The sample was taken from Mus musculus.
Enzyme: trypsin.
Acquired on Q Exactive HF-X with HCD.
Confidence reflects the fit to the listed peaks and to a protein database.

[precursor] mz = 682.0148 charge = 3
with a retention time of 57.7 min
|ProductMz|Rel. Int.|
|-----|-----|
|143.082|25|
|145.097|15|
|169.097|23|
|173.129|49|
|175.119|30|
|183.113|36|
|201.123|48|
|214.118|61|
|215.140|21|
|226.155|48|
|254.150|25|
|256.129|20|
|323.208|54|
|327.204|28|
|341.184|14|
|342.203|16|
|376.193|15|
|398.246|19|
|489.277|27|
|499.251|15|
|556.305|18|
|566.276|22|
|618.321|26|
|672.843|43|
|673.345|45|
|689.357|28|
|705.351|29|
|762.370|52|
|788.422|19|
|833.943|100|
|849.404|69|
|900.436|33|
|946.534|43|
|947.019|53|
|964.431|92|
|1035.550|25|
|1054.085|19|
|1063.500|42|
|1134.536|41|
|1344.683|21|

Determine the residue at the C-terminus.
It is arginine (R).

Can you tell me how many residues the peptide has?
The peptide has 22 residues.

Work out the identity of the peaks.
143.082 b2 | 169.097 int(PA) | 175.119 y1 | 214.118 b3 | 256.129 int(ASP) | 327.204 b4 | 376.193 y3 | 489.277 y4 | 556.305 b7 | 618.321 y5 | 705.351 y6 | 762.370 y7 | 849.404 y8 | 964.431 y9 | 1063.500 y10 | 1134.536 y11

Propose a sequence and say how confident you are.
1. AAALAASPASVAVDSGSELNSR (prob. 99%)

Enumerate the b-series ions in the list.
b2, b3, b4 and b7.